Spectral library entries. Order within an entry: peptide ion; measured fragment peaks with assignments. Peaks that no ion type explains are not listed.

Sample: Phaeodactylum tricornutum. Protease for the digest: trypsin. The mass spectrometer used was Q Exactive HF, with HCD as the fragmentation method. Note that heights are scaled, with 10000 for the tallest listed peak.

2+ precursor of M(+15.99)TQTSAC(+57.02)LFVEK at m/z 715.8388
101.071 ; intensité 2920 = Imm-Q
102.055 ; intensité 1070 = Imm-E
120.081 ; intensité 3523 = Imm-F
129.102 ; intensité 10000 = y1-H2O
130.086 ; intensité 2272 = y1-NH3
147.113 ; intensité 5751 = y1
185.091 ; intensité 933 = b2-CH4SO
249.089 ; intensité 1240 = b2
258.143 ; intensité 1077 = y2-H2O
276.155 ; intensité 818 = y2
375.223 ; intensité 936 = y3
522.290 ; intensité 1098 = y4
866.440 ; intensité 1114 = y7
953.476 ; intensité 787 = y8
1054.524 ; intensité 1000 = y9
Chance of being right: 0.99

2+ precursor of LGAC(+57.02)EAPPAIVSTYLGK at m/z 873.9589
102.055 ; intensité 1109 = Imm-E
129.102 ; intensité 3660 = y1-H2O
130.086 ; intensité 1274 = y1-NH3
133.043 ; intensité 3887 = Imm-C(cam)
136.076 ; intensité 10000 = Imm-Y
143.117 ; intensité 854 = a2
147.112 ; intensité 3328 = y1
171.113 ; intensité 1288 = b2
204.134 ; intensité 1188 = y2
242.150 ; intensité 1132 = b3
266.150 ; intensité 906 = internal APP
361.116 ; intensité 3423 = internal AC(+57.02)E
379.232 ; intensité 2421 = internal PPAI
478.301 ; intensité 1453 = internal PPAIV
668.355 ; intensité 1198 = y6
1048.604 ; intensité 893 = y10
1145.652 ; intensité 7886 = y11
Chance of being right: 0.99

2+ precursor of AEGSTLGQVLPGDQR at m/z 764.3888
101.071 ; intensité 601 = Imm-Q
102.055 ; intensité 750 = Imm-E
173.092 ; intensité 660 = a2
175.119 ; intensité 3472 = y1
201.087 ; intensité 2238 = b2
258.108 ; intensité 1162 = b3
285.158 ; intensité 573 = internal GQV
299.172 ; intensité 878 = internal LGQ
303.177 ; intensité 10000 = y2
572.278 ; intensité 7002 = y5
685.358 ; intensité 2068 = y6
784.430 ; intensité 1229 = y7
912.482 ; intensité 837 = y8
969.501 ; intensité 6240 = y9
1082.585 ; intensité 1146 = y10
Chance of being right: 0.99